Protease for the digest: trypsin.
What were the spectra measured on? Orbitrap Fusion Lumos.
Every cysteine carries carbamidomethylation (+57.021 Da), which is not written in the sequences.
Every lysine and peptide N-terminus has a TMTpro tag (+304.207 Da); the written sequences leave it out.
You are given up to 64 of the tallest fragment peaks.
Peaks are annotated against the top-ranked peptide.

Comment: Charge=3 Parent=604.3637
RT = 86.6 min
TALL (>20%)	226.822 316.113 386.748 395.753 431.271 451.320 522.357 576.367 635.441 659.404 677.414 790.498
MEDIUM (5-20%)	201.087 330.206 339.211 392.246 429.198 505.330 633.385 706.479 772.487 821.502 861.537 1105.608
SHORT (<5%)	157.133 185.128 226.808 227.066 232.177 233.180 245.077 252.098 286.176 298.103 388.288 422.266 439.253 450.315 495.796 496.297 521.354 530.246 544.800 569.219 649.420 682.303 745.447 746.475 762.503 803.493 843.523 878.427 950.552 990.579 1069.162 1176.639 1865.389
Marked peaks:
  157.133 internal LA-28
  185.128 internal LA
  201.087 internal AE
  227.066 internal ED-18
  245.077 internal ED
  286.176 internal LAT
  298.103 internal AED-18
  316.113 internal AED
  392.246 b1
  429.198 internal LAED
  451.320 y1
  505.330 b2
  522.357 y2
  576.367 b3
  635.441 y3
  649.420 a4
  659.404 b4-18
  677.414 b4
  706.479 y4
  762.503 a5
  772.487 b5-18
  790.498 b5
  803.493 y5-18
  821.502 y5
  843.523 b6-18
  861.537 b6
  950.552 y6
  990.579 b7
  1105.608 b8
  1176.639 b9
Ranked matches:
1) SLATLAEDALAK (0.99)
Molecular formula: C68[13C]14H141N15[15N]4O25
Calculated monoisotopic mass: 1810.0697 Da
Error: -0.2 ppm
Intensity explained: 72%
Observed mass: 1810.069 Da